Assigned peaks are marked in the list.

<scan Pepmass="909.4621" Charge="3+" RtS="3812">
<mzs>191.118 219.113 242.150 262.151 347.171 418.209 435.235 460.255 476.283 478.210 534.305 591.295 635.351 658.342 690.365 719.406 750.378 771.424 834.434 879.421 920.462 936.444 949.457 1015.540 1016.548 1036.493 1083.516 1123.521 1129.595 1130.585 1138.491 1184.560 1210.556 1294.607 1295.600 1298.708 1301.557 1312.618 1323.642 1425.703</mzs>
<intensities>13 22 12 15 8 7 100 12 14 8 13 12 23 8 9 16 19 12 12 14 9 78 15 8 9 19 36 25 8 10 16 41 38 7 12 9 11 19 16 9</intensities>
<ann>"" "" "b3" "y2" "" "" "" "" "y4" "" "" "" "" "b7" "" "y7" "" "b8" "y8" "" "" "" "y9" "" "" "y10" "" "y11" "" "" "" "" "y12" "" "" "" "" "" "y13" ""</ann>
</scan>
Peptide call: AAVTDSLILQDYLLSSSDDGSVTISR 0.90
Mods: none
Calculated mass: 2725.3658 Da
Error: -0.5 ppm
Share of listed intensity explained: 27%
Backbone bonds with an ion: 12 of 25
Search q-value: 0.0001
Protein: Sll1315 protein (sll1315, P73588)
Position in protein: 144-169
Residues whose order the peaks leave open: A1-V3, T4-L7, L9-L13, G20-V22, T23-I24, S25-R26

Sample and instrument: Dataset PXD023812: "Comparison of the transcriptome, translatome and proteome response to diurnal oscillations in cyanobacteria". The sample analysed here came from Synechocystis sp. PCC 6803 substr. GT-I. Recorded for this sample: strain: PCC 6803 substrain GT-I; material: cells; medium: BG-11; setting: turbidostat photobioreactor, artificial day-night light regime, 7% CO2. The protease used was trypsin. MS instrument: Q Exactive HF | fragmentation: HCD.